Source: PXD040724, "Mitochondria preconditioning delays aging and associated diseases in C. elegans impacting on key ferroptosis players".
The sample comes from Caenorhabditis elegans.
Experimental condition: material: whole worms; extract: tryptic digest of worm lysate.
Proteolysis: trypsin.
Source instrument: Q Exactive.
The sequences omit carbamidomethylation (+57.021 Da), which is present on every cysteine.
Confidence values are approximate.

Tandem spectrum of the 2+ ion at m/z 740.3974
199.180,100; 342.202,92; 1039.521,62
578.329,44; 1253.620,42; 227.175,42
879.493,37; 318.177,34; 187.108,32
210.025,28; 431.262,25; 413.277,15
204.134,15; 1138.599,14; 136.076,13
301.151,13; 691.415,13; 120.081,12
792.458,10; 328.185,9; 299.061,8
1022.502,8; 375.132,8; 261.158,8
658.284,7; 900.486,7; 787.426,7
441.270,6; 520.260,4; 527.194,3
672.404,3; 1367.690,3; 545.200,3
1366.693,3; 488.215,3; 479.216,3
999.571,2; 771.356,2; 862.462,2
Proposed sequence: ILDVCSTIFLNGK, 99%
Calculated monoisotopic mass: 1478.7803 Da
Intensity explained: 88%
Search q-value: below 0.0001
Protein: Sodium/potassium-transporting ATPase subunit alpha (eat-6, Q27461)
Protein's organism: Caenorhabditis elegans
Residues whose order the peaks leave open: G12-K13
Annotated peaks:
F immonium: 120.08
y2-NH3: 187.11
a2: 199.18
y2: 204.13
b2: 227.18
internal IF: 261.16
y3-NH3: 301.15
y3: 318.18
internal LDV: 328.19
b3: 342.20
internal DVC: 375.13
a4: 413.28
y4: 431.26
b4: 441.27
internal LDVC: 488.22
y9^2: 520.26
y5: 578.33
y6: 691.42
y7: 792.46
y8-NH3: 862.46
y8: 879.49
y9-NH3: 1022.50
y9: 1039.52
y10: 1138.60
y11: 1253.62
y12: 1366.69
y12+i: 1367.69